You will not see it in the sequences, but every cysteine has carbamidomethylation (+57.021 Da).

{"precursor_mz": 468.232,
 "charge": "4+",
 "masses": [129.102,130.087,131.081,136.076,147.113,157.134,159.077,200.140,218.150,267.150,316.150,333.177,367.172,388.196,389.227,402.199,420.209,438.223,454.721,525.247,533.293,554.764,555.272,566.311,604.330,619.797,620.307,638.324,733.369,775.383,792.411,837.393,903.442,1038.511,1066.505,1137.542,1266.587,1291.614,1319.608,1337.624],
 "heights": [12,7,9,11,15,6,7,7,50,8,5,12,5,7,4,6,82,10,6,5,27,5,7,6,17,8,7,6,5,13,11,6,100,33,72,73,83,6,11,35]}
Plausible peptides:
- SAAHASLHQYAEALSDAK (prob. 0.99)
Modifications: none
Calculated mass: 1868.9017 Da
Share of listed intensity explained: 89%
Precursor neutral mass: 1868.899 Da
Stretches of unproven order: S1-A2, A3-H4, A5-L7
Matched peaks:
129.102	y1-H2O
130.087	y1-NH3
131.081	a2
136.076	imm Y
147.113	y1
159.077	b2
200.140	y2-H2O
218.150	y2
267.150	y5++
316.150	y3-NH3
333.177	y3
367.172	b4
388.196	b8++
402.199	y4-H2O
420.209	y4
533.293	y5
604.330	y6
638.324	b7
733.369	y7
775.383	b8
903.442	b9
1038.511	a10
1066.505	b10
1137.542	b11
1266.587	b12
1319.608	b13-H2O
1337.624	b13

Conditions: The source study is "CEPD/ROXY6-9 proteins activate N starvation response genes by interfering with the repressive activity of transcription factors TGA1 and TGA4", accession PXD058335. Organism of origin: Arabidopsis thaliana. Conditions of this sample: strain: Col-0; material: root; treatment: biotin 150 µM, 1 h; extract: streptavidin pull-down of biotinylated proteins. The peptides come from proteins digested with trypsin. Spectrometer: Q Exactive HF. Charge deconvolution was applied to those fragments whose charge was readable.